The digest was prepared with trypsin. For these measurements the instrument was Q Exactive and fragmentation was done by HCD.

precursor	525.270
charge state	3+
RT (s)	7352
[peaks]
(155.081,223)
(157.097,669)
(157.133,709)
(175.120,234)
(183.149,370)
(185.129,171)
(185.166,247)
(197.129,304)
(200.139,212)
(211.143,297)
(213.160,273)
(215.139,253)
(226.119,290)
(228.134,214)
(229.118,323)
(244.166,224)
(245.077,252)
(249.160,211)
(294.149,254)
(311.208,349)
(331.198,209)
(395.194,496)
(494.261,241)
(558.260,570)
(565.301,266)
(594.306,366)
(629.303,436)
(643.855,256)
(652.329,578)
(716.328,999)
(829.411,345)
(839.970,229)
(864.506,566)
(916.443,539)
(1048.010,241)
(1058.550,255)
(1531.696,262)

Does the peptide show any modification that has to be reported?
Yes, this peptide has oxidation on M14.

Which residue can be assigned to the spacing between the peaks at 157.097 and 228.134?
The two peaks differ by 71.037; this matches alanine (A), residue mass 71.037.

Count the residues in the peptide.
15 residues.

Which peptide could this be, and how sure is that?
GVAGPLYSISAYTM(ox)K
Posterior probability: 99%
Also possible: -

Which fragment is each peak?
{"716.33": "y6", "157.10": "b2", "652.33": "y6-CH4SO", "558.26": "y4", "916.44": "y8", "395.19": "y3", "629.30": "y5", "829.41": "y7", "226.12": "int(AGP)", "565.30": "y5-CH4SO", "294.15": "y2", "494.26": "y4-CH4SO", "228.13": "b3", "200.14": "a3", "331.20": "y3-CH4SO"}

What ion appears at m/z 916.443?
m/z 916.443, ion y8, the last 8 residues (SISAYTMK), charge 1+.